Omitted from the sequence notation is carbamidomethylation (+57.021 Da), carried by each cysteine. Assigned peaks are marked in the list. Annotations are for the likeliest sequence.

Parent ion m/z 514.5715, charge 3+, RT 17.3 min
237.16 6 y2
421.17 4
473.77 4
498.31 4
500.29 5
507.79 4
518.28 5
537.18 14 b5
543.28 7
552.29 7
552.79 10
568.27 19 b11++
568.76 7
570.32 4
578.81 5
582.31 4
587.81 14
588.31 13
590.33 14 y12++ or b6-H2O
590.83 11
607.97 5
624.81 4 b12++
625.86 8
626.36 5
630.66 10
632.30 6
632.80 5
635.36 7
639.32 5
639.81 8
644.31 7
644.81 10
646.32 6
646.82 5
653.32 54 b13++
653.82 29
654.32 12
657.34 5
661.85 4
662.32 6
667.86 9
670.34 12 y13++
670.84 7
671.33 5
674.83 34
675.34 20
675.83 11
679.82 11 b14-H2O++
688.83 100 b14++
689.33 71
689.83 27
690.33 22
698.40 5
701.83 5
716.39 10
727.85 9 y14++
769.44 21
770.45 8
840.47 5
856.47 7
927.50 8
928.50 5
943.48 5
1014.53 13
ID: SDCSSAKARGDLGAF, probability 99%
Chemical formula: C62H100N20O24S | Bonds covered: 7 of 14 | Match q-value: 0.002 | Protein: Peptidyl-prolyl cis-trans isomerase NIMA-interacting 1 (PIN1, Q13526) | Location: 111-125 | Order not fixed by the main ion series: C3-S5, A6-D11

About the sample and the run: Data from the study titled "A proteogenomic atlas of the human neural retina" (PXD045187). organism=Homo sapiens. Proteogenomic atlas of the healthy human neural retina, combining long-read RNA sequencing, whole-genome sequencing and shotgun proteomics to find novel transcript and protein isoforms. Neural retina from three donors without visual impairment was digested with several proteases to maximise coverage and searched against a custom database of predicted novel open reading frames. Sample details: material: neural retina; clinical group: healthy (no visual impairment). Proteolysis was carried out with chymotrypsin. Spectrometer: timsTOF Pro 2. Low-resolution MS/MS; allow 0.5 m/z on fragment masses.